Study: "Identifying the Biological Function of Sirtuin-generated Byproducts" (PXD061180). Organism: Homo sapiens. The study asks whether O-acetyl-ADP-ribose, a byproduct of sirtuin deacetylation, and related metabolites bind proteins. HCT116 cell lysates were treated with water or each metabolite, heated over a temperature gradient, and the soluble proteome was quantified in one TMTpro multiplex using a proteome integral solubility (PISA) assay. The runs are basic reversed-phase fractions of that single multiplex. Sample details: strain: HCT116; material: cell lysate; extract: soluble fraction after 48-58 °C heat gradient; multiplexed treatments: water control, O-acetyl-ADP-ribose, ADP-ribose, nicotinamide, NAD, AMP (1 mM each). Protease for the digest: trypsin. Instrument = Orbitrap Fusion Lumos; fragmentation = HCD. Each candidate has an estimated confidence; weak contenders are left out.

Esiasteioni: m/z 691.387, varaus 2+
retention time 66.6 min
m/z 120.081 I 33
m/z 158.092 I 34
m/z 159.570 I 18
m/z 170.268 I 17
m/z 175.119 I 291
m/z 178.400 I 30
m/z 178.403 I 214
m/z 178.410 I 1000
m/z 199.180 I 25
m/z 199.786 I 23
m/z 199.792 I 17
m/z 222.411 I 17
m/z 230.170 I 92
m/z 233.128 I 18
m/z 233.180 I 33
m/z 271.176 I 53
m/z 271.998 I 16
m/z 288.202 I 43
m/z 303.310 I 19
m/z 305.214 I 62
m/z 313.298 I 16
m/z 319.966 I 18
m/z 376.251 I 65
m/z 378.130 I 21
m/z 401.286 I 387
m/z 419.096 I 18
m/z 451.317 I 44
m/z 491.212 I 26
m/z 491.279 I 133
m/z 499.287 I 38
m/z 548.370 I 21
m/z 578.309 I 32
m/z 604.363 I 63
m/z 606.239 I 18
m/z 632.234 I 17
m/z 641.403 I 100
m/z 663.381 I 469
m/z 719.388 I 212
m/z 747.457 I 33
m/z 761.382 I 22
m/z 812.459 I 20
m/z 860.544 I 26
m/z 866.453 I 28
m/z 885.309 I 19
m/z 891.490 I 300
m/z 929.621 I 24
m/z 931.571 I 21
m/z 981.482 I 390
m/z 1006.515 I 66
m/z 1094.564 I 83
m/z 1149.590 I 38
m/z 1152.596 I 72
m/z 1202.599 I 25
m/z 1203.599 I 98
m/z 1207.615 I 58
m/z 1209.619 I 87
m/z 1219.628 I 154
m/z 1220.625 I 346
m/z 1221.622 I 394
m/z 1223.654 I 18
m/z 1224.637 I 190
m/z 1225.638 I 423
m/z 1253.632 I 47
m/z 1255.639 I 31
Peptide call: (+304.21)-ADIDFDIIR
Reliability: almost certain, 99%
Could also be: n/a
Molecular formula: C56[13C]7H101N13[15N]2O19; Bond coverage: 8 of 8; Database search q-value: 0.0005; Species: Homo sapiens; Neutral mass: 1380.759 Da; Stretches of unproven order: none
Assignments: 120.081 -> imm. F, 158.092 -> y1-NH3, 175.119 -> y1, 271.176 -> y2-NH3, 288.202 -> y2, 305.214 -> tag ion, 376.251 -> b1, 378.130 -> internal-DFD, 401.286 -> y3, 491.212 -> internal-DIDF, 491.279 -> b2, 499.287 -> y4-NH3, 604.363 -> b3, 663.381 -> y5, 719.388 -> b4, 761.382 -> y6-NH3, 866.453 -> b5, 891.490 -> y7, 981.482 -> b6, 1006.515 -> y8, 1094.564 -> b7